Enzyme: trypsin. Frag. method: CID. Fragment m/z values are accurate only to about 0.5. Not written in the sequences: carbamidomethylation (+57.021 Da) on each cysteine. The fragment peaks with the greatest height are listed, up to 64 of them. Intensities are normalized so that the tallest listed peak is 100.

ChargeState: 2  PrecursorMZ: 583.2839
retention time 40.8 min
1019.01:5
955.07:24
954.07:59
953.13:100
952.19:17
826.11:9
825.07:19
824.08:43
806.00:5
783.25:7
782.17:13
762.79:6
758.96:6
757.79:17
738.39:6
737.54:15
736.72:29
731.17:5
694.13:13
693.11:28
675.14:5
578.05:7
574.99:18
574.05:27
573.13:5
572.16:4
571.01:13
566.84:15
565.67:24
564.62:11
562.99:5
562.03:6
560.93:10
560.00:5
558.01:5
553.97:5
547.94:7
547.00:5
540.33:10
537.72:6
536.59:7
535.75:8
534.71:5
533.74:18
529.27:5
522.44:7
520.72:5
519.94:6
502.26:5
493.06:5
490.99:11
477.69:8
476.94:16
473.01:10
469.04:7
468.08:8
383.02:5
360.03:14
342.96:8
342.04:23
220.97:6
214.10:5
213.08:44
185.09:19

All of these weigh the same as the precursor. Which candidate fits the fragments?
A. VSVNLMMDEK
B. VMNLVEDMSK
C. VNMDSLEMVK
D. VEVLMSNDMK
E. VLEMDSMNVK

E: VLEMDSMNVK.

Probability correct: 99%
Peak labels:
ion	m/z
a2	185.09
b2	213.08
b3	342.04
y3	360.03
b4	473.01
y8(2+)	476.94
y4	490.99
y9(2+)	533.74
precursor-H2O(2+)	574.05
y5	578.05
y6	693.11
y6+i	694.13
y7	824.08
y7+i	825.07
y8	953.13
y8+i	954.07